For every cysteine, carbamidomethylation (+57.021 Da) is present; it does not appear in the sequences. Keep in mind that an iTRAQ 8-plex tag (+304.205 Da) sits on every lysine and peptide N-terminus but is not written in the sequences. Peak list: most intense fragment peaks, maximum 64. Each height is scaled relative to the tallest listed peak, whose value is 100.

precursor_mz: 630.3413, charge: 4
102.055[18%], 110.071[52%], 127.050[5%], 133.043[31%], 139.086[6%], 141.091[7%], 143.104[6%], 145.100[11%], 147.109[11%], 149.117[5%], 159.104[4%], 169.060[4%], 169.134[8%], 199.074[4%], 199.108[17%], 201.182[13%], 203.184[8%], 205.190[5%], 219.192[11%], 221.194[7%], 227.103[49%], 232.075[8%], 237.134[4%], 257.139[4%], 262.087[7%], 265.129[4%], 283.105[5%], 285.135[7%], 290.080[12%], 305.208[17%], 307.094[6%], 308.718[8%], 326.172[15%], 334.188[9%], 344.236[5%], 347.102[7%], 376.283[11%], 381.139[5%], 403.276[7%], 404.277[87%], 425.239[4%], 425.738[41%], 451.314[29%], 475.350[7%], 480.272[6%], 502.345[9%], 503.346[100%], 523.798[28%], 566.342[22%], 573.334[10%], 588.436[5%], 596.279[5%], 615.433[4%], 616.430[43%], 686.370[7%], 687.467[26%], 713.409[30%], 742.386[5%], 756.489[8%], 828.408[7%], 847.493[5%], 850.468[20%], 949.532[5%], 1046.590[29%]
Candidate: VVIACEGNPEVPVHFDK (0.99)
Mods: only the fixed ones
Molecular formula: C99[13C]14H180N28[15N]2O32S
Calculated mass: 2517.3511 Da
Precursor mass error: -6.0 ppm
Share of listed intensity explained: 78%
Cleavages seen: 13 of 16
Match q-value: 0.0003
Peak labels: 102.06 = Imm-E; 110.07 = Imm-H; 133.04 = Imm-C(cam); 199.11 = PE-28 internal; 227.10 = PE internal; 232.08 = AC internal; 237.13 = VH internal; 257.14 = HF-28 internal; 262.09 = CE-28 internal; 285.14 = HF internal; 290.08 = CE internal; 305.21 = cleaved tag; 334.19 = PVH internal; 347.10 = CEG internal; 376.28 = a1; 404.28 = b1; 425.24 = EVPV internal; 425.74 = y4(2+); 451.31 = y1; 475.35 = a2; 503.35 = b2; 523.80 = y6(2+); 566.34 = y2; 573.33 = y7(2+); 588.44 = a3; 596.28 = PVHFD internal; 616.43 = b3; 686.37 = y9(2+); 687.47 = b4; 713.41 = y3; 847.49 = b5; 850.47 = y4; 949.53 = y5; 1046.59 = y6

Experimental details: The specimen is from Capra hircus. Sample details: strain: Anhui white goat; material: ovary; itraq mix: prepubertal and pubertal ovaries. Proteins were subjected to digestion with trypsin. MS instrument: Q Exactive HF.